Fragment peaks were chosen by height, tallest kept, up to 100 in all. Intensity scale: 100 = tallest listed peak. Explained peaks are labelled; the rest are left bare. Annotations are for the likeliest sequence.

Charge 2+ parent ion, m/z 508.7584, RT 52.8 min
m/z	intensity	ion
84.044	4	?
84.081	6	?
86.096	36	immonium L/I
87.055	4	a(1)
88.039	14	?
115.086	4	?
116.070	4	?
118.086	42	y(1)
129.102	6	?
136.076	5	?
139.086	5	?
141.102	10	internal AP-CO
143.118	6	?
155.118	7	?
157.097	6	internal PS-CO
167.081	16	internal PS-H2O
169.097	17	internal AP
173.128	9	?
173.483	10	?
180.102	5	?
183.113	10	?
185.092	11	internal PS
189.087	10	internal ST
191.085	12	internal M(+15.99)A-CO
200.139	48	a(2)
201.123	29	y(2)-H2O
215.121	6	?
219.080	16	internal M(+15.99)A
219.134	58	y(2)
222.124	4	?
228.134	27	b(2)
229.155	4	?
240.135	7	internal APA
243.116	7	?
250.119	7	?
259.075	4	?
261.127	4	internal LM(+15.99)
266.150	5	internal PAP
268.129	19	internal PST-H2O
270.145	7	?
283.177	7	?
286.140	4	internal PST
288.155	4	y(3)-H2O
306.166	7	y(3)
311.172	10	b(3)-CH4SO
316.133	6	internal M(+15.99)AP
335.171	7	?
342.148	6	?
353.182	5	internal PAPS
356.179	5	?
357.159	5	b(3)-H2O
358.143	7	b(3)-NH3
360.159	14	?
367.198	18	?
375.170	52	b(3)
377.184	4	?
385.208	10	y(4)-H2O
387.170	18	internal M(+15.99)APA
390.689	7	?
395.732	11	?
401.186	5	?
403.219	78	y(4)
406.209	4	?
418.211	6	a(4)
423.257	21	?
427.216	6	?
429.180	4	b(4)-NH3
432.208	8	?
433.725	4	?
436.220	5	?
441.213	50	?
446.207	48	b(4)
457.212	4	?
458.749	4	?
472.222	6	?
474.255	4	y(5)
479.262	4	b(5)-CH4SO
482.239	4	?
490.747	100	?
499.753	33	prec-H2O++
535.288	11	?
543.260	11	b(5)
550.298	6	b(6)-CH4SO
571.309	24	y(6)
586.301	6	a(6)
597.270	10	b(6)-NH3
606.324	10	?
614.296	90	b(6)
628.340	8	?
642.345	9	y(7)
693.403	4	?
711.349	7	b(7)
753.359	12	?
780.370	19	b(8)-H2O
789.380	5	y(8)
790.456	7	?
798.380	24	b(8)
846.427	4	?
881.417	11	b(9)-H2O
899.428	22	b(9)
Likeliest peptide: NLM(+15.99)APAPSTV
Conf.: 0.99
Not ruled out: n/a
Elemental formula: C43H73N11O15S; Calculated mass: 1015.5008 Da; Error: +1.4 ppm; Bonds covered: 8 of 9; Source protein: Krueppel-like factor 10 (KLF10, Q13118); Protein's organism: Homo sapiens; Residues the ladder does not order: N1-L2

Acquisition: Origin (species): Homo sapiens. Conditions of this sample: run type: fraction series; strain: SK-N-MC expressing HLA-A*02:01; material: cells; health: Ewing sarcoma; treatment: interferon gamma; dose: 100 IU/mL; time: 24 h; extract: HLA class I peptides (bb7.2 immunoprecipitation); fraction: 6. The spectra come from peptides that were not subjected to protease digestion. Instrument = Orbitrap Fusion; fragmentation = HCD.